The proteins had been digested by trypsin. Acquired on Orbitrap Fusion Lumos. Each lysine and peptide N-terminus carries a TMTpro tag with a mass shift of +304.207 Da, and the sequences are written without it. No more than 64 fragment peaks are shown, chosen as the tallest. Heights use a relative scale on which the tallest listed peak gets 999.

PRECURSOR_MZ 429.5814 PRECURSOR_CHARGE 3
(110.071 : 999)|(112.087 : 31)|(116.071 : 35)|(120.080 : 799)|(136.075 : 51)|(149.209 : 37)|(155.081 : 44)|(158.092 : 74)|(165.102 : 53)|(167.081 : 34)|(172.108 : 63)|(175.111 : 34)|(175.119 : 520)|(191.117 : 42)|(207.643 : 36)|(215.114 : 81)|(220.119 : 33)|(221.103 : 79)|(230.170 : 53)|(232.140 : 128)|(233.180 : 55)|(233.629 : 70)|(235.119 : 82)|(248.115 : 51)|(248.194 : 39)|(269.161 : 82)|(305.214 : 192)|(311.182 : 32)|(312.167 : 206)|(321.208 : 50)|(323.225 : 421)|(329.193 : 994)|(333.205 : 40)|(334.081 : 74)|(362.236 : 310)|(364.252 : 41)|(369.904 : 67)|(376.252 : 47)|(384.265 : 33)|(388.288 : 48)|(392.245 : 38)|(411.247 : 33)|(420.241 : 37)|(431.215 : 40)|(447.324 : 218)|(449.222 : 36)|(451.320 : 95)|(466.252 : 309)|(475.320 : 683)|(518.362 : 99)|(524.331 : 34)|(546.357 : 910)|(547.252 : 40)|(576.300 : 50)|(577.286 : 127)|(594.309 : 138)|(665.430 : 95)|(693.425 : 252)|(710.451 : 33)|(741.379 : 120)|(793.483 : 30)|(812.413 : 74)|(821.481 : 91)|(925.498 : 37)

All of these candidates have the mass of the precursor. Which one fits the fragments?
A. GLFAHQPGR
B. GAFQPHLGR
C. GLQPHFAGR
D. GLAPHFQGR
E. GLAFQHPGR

The peptide is GLAFQHPGR (E).

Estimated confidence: 0.99
Peaks accounted for:
175.119 y_1+ +R
232.140 y_2+ +G
329.193 y_3+ +P
165.102 y_3++
466.252 y_4+ +H
233.629 y_4++
594.309 y_5+ +Q
741.379 y_6+ +F
812.413 y_7+ +A
925.498 y_8+ +L
362.236 b_1+ +G
475.320 b_2+ +L
546.357 b_3+ +A
693.425 b_4+ +F
821.481 b_5+ +Q
158.092 y_1-NH3+
215.114 y_2-NH3+
311.182 y_3-H2O+
312.167 y_3-NH3+
449.222 y_4-NH3+
577.286 y_5-NH3+
447.324 a_2+
518.362 a_3+
665.430 a_4+
793.483 a_5+
155.081 PG internal
235.119 HP internal
110.071 imm. H
112.087 imm. R-NH3
120.080 imm. F
305.214 intact tag